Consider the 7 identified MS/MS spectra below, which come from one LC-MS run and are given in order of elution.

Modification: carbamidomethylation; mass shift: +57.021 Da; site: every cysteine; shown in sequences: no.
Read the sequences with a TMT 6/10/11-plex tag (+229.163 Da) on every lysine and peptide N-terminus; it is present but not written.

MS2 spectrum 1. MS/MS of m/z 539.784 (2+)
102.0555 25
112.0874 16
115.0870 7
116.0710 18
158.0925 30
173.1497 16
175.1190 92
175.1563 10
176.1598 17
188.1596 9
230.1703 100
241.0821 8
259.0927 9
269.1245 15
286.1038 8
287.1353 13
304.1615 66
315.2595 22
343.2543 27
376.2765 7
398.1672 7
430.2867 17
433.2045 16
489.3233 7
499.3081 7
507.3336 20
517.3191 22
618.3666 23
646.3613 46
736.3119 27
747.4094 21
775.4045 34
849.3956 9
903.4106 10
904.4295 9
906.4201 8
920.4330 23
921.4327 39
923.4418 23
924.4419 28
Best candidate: ISSEEER
Probability: 99%
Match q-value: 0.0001
Protein's organism: Mus musculus
Explained peaks: 175.1190 y1+ | 304.1615 y2+ | 433.2045 y3+ | 736.3119 y6+ | 343.2543 b1+ | 430.2867 b2+ | 517.3191 b3+ | 646.3613 b4+ | 775.4045 b5+ | 158.0925 y1-NH3+ | 287.1353 y2-NH3+ | 499.3081 b3-H2O+ | 315.2595 a1+ | 489.3233 a3+ | 618.3666 a4+ | 747.4094 a5+ | 241.0821 internal EE-H2O | 259.0927 internal EE | 102.0555 imm. E | 112.0874 imm. R-NH3 | 230.1703 intact tag

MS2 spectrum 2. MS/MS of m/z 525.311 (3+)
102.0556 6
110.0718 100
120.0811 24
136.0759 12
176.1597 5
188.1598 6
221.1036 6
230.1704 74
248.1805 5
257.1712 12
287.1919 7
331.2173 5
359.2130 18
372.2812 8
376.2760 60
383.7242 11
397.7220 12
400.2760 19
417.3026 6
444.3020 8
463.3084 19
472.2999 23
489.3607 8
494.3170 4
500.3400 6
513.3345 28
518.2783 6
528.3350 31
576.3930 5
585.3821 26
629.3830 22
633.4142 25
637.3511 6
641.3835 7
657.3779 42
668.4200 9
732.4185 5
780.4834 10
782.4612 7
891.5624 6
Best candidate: GIQEHFGLSK
Probability: 99%
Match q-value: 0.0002
Protein's organism: Mus musculus
Explained peaks: 376.2760 y1+ | 463.3084 y2+ | 576.3930 y3+ | 633.4142 y4+ | 780.4834 y5+ | 287.1919 b1+ | 400.2760 b2+ | 528.3350 b3+ | 657.3779 b4+ | 397.7220 b5++ | 372.2812 a2+ | 500.3400 a3+ | 629.3830 a4+ | 102.0556 imm. E | 110.0718 imm. H | 120.0811 imm. F | 230.1704 intact tag

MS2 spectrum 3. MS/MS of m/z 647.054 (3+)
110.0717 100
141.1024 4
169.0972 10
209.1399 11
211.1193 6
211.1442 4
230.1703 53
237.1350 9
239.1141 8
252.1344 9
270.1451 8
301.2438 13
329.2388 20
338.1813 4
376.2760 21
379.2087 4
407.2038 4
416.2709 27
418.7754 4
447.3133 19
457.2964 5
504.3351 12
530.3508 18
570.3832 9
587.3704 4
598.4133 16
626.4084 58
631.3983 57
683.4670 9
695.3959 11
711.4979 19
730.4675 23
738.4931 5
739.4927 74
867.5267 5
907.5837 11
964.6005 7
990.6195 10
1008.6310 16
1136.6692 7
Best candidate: VSPLLPATHVTM(ox)AK
Probability: 99%
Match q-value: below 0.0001
Protein's organism: Mus musculus
Explained peaks: 376.2760 y1+ | 447.3133 y2+ | 695.3959 y4+ | 329.2388 b1+ | 416.2709 b2+ | 626.4084 b4+ | 739.4927 b5+ | 907.5837 b7+ | 1008.6310 b8+ | 530.3508 y3-CH4SO+ | 631.3983 y4-CH4SO+ | 730.4675 y5-CH4SO+ | 867.5267 y6-CH4SO+ | 1136.6692 y9-CH4SO+ | 990.6195 b8-H2O+ | 301.2438 a1+ | 598.4133 a4+ | 711.4979 a5+ | 141.1024 internal PA-CO | 169.0972 internal PA | 209.1399 internal HV-CO | 211.1193 internal TH-CO | 211.1442 internal PL | 237.1350 internal HV | 239.1141 internal TH | 252.1344 internal PAT-H2O | 270.1451 internal PAT | 338.1813 internal THV | 407.2038 internal PATH | 110.0717 imm. H | 230.1703 intact tag

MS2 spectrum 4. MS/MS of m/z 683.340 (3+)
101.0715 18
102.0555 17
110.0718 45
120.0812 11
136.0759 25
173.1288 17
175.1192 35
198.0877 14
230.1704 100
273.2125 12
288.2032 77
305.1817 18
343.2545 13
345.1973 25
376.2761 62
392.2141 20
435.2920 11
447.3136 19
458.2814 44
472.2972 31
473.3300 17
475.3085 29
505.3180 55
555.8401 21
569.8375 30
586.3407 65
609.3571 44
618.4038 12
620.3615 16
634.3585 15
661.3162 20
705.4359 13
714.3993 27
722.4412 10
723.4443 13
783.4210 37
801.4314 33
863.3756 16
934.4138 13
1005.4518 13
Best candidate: DLQQSIEAASDEEDLR
Probability: 99%
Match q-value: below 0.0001
Protein's organism: Mus musculus
Explained peaks: 175.1192 y1+ | 288.2032 y2+ | 661.3162 y5+ | 863.3756 y7+ | 934.4138 y8+ | 1005.4518 y9+ | 345.1973 b1+ | 458.2814 b2+ | 586.3407 b3+ | 714.3993 b4+ | 801.4314 b5+ | 783.4210 b5-H2O+ | 101.0715 imm. Q | 102.0555 imm. E | 230.1704 intact tag
Likely interfering peptide: LEHLYLNNNSIEK/3 at m/z 682.39, with 376.2761 y1+ | 472.2972 b2+ | 505.3180 y2+ | 609.3571 b3+ | 618.4038 y3+ | 705.4359 y4+ | 722.4412 b4+

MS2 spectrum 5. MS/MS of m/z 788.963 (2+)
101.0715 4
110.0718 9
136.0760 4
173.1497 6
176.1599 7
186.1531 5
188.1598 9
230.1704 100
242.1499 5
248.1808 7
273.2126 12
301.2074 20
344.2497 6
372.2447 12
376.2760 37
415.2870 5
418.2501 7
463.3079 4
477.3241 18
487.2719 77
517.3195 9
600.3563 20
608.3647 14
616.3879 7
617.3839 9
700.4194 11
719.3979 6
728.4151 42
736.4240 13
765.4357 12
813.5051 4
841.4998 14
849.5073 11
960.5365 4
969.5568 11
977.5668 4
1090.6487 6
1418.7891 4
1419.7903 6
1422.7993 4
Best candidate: AADLQIQMTK
Probability: 99%
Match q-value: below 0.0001
Explained peaks: 376.2760 y1+ | 477.3241 y2+ | 608.3647 y3+ | 736.4240 y4+ | 849.5073 y5+ | 977.5668 y6+ | 1090.6487 y7+ | 301.2074 b1+ | 372.2447 b2+ | 487.2719 b3+ | 600.3563 b4+ | 728.4151 b5+ | 841.4998 b6+ | 969.5568 b7+ | 719.3979 y4-NH3+ | 960.5365 y6-NH3+ | 273.2126 a1+ | 344.2497 a2+ | 700.4194 a5+ | 813.5051 a6+ | 242.1499 internal LQ | 101.0715 imm. Q | 230.1704 intact tag

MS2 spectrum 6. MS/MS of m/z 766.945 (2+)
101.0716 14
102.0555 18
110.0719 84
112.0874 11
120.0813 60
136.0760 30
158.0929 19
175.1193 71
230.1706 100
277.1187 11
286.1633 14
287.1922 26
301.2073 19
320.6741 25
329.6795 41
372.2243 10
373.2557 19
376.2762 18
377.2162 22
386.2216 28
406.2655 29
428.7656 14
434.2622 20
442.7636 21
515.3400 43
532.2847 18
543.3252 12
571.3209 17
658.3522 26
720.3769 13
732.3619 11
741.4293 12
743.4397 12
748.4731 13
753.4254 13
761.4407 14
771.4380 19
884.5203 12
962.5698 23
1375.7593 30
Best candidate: GFHSLIFEVVR
Probability: 99%
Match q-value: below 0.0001
Protein's organism: Mus musculus
Explained peaks: 175.1193 y1+ | 373.2557 y3+ | 962.5698 y8+ | 287.1922 b1+ | 434.2622 b2+ | 571.3209 b3+ | 658.3522 b4+ | 771.4380 b5+ | 386.2216 b5++ | 884.5203 b6+ | 442.7636 b6++ | 158.0929 y1-NH3+ | 753.4254 b5-H2O+ | 377.2162 b5-H2O++ | 406.2655 a2+ | 543.3252 a3+ | 743.4397 a5+ | 277.1187 internal FE | 102.0555 imm. E | 110.0719 imm. H | 112.0874 imm. R-NH3 | 120.0813 imm. F | 230.1706 intact tag

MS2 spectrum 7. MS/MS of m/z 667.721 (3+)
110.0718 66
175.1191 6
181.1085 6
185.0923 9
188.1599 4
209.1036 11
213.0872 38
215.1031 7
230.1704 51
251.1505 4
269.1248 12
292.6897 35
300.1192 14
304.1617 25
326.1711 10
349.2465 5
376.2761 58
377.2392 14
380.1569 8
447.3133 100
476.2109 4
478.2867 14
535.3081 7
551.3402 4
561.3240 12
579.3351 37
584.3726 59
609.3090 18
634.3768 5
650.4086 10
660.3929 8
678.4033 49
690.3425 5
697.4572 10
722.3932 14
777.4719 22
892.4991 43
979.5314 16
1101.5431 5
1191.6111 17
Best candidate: FTTVVDSPDLIHAK
Probability: 99%
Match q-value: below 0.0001
Protein's organism: Mus musculus
Explained peaks: 376.2761 y1+ | 447.3133 y2+ | 584.3726 y3+ | 292.6897 y3++ | 697.4572 y4+ | 377.2392 b1+ | 478.2867 b2+ | 579.3351 b3+ | 678.4033 b4+ | 777.4719 b5+ | 892.4991 b6+ | 979.5314 b7+ | 1191.6111 b9+ | 561.3240 b3-H2O+ | 660.3929 b4-H2O+ | 349.2465 a1+ | 551.3402 a3+ | 650.4086 a4+ | 181.1085 internal HA-CO | 185.0923 internal SP | 209.1036 internal HA | 213.0872 internal PD | 215.1031 internal VD | 251.1505 internal IH | 300.1192 internal DSP | 326.1711 internal PDL | 110.0718 imm. H | 230.1704 intact tag

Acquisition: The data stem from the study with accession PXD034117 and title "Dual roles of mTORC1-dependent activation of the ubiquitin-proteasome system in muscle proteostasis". Species sampled: Mus musculus. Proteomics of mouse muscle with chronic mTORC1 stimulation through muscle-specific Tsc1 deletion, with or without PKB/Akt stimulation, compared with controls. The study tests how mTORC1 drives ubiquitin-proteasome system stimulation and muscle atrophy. Peptides were produced with trypsin as the protease. Instrument = Q Exactive HF.